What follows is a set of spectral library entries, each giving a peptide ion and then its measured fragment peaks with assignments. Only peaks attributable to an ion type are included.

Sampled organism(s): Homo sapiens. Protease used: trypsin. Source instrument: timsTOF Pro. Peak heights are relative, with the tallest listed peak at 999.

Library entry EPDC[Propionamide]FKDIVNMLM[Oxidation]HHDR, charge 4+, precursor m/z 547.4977
427.21	95	y3
501.23	91	b8-H2O++
564.27	868	y4
565.25	178	int DC[Propionamide]FK
584.76	102	y9++
641.31	105	y10++
647.30	134	y5-CH4SO
654.30	166	y15+++
711.29	206	y5
760.39	741	y6-CH4SO
762.87	100	y12++
824.39	500	y6
888.35	531	b7-H2O
955.43	236	y7
1001.44	258	b8-H2O
1005.48	999	y8-CH4SO
1069.47	937	y8
1671.82	356	y13
Match probability: 0.99

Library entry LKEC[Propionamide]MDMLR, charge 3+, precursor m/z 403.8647
271.18	126	y2-NH3
288.20	145	y2
324.16	76	y5-H2O++
371.23	72	b3
402.22	141	y3-NH3
419.25	640	y3
517.25	96	y4-NH3
518.24	268	b8++
534.27	999	y4
539.75	92	y8-H2O++
540.24	98	y8-NH3++
545.28	115	b4
548.75	257	y8++
665.31	179	y5
839.36	336	y6
951.37	208	y7-NH3
968.41	505	y7
Match probability: 0.99

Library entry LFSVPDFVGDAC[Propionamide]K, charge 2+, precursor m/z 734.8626
233.17	28	a2
261.16	49	b2
321.16	14	y2
330.18	203	b3-H2O
348.19	124	b3
360.15	19	int PDF
392.20	42	y3
429.25	83	b4-H2O
431.23	10	int FSVP
447.26	14	b4
459.23	15	int VPDF
507.22	22	y4
561.27	27	y10++
564.25	119	y5
631.27	46	int PDFVGD
663.31	58	y6
725.86	12	p-H2O++
810.38	69	y7
925.41	60	y8
1004.45	16	y9-H2O
1022.46	999	y9
1121.52	53	y10
1208.56	149	y11
Match probability: 0.99

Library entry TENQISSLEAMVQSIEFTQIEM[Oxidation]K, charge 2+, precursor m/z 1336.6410
423.19	35	y3
586.28	66	b5
655.31	11	b6-H2O
664.33	18	y5
673.32	47	b6
765.38	29	y6
1002.48	17	b9
1041.49	34	y8
1042.50	36	y8 iso1
1073.50	15	b10
1241.60	20	y10
1303.62	10	b12
1304.64	16	p-CH4SO++
1468.72	36	y12
1599.79	15	y13
1613.78	12	b15-H2O
2672.27	999	p
Match probability: 0.99